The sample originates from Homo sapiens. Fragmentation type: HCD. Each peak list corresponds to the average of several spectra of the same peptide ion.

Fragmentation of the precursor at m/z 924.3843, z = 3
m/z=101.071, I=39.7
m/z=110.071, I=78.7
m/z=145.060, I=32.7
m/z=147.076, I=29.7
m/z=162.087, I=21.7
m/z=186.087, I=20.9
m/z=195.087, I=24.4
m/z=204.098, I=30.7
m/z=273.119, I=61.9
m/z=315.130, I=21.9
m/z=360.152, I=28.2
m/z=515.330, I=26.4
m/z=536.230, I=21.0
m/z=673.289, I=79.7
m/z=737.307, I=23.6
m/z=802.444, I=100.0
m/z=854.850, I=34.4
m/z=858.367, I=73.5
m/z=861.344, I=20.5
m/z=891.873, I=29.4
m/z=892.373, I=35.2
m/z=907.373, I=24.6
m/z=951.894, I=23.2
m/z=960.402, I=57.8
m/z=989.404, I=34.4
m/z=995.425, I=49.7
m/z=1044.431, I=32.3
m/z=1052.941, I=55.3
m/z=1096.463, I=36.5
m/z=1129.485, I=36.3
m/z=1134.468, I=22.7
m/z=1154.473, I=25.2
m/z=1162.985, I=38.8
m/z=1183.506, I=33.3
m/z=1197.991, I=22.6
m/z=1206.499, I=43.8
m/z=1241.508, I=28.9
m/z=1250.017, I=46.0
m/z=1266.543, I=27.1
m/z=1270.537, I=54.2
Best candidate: SGQSSGYGQHGSSSGHSSTHGQHGSTSGQ
Estimated confidence: secure, 99%
PTMs: none
Molecular formula: C107H159N41O47
Explained intensity: 78%
Backbone bonds with an ion: 16 of 28
Protein match: Hornerin (HRNR, Q86YZ3)
Protein's organism: Homo sapiens
Fragment annotation:
147.08	y1 +Q
204.10	y2 +G
536.23	y6
673.29	y7 +H
858.37	y9 +GQ
995.43	y10 +H
1183.51	y12 +ST
1270.54	y13 +S
891.87	y19^2
960.40	y20^2 +H
1052.94	y22^2 +GQ
1134.47	y23^2 +Y
1162.99	y24^2 +G
1206.50	y25^2 +S
1250.02	y26^2 +S
145.06	b2 +SG
273.12	b3 +Q
360.15	b4 +S
989.40	b10
186.09	y2-H2O
854.85	y18-NH3^2
951.89	y20-NH3^2
1044.43	y22-NH3^2
1154.47	y24-NH3^2
1197.99	y25-NH3^2
1241.51	y26-NH3^2
195.09	int HG
101.07	Imm-Q
110.07	Imm-H
892.37	y19^2+i